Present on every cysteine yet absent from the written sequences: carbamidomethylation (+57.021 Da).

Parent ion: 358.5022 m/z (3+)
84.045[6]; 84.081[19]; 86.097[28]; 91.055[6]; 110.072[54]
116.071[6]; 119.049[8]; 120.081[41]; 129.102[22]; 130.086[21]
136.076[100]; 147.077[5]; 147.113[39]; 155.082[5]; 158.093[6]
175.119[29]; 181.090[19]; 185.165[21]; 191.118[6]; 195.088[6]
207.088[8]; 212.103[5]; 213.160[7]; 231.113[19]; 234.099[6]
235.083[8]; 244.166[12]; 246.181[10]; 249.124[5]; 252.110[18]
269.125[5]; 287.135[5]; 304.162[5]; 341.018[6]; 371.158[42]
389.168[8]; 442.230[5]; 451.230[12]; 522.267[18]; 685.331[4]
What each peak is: y1 +R at 175.119 | y2 +E at 304.162 | y3 +F at 451.230 | y4 +A at 522.267 | y5 +Y at 685.331 | b2 +HN at 252.110 | b3 +H at 389.168 | b3 2+ at 195.088 | y1-NH3 at 158.093 | y2-NH3 at 287.135 | b2-H2O at 234.099 | b2-NH3 at 235.083 | b3-H2O at 371.158 | immonium E-H2O at 84.045 | immonium H at 110.072 | immonium F at 120.081 | immonium Y at 136.076
Peptide: HNHYAFER
Assignment confidence: very high, 99%
Alternatives: -
Molecular formula: C48H64N16O13
Calculated mass: 1072.4839 Da
Precursor error: +0.8 ppm
Matched intensity: 56%
Backbone bonds with an ion: 6 of 7
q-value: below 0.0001

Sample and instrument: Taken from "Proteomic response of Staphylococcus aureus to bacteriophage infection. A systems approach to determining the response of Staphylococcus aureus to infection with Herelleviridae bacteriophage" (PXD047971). The sample material stems from Staphylococcus aureus. Sample conditions: strain: SA191REV (sequence type 239); material: cells; medium: LB. For digestion, trypsin was used. MS/MS acquired on Q Exactive HF.